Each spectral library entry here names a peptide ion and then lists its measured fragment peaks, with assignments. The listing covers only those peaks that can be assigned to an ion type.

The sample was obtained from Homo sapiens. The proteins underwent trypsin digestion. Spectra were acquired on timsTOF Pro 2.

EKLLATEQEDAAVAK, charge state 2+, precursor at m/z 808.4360
371.230 = 29 b3
388.252 = 12 y4
484.310 = 14 b4
537.335 = 13 b5-H2O
558.272 = 22 y11-NH3 2+
574.320 = 11 y6
671.348 = 12 y13-NH3 2+
831.414 = 32 y8
896.484 = 14 b8-NH3
942.465 = 12 y9-H2O
960.458 = 11 y9
1043.517 = 25 y10-H2O
1061.520 = 56 y10
1132.537 = 87 y11
1227.603 = 16 y12-H2O
1245.647 = 103 y12
1299.639 = 17 b12
1358.720 = 22 y13
1380.711 = 18 b13-H2O
1615.850 = 1000 precursor
Assignment confidence: firm, 99%

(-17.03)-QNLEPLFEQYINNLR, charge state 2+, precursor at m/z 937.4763
311.169 = 20 a3
339.165 = 62 b3
402.244 = 10 y3
440.212 = 13 a4
468.209 = 106 b4
487.255 = 72 internal EPLF
516.288 = 120 y4
548.236 = 28 b5-NH3
565.260 = 56 b5
615.310 = 57 internal PLFEQ
629.370 = 94 y5
650.351 = 49 a6
678.340 = 78 b6
694.864 = 16 y11-H2O 2+
778.377 = 25 internal PLFEQY
792.433 = 183 y6
825.410 = 34 b7
920.490 = 161 y7
954.446 = 15 b8
1049.535 = 253 y8
1179.578 = 15 y9-NH3
1196.599 = 281 y9
1389.705 = 135 y11-NH3
1406.738 = 1000 y11
1535.787 = 40 y12
Assignment confidence: firm, 99%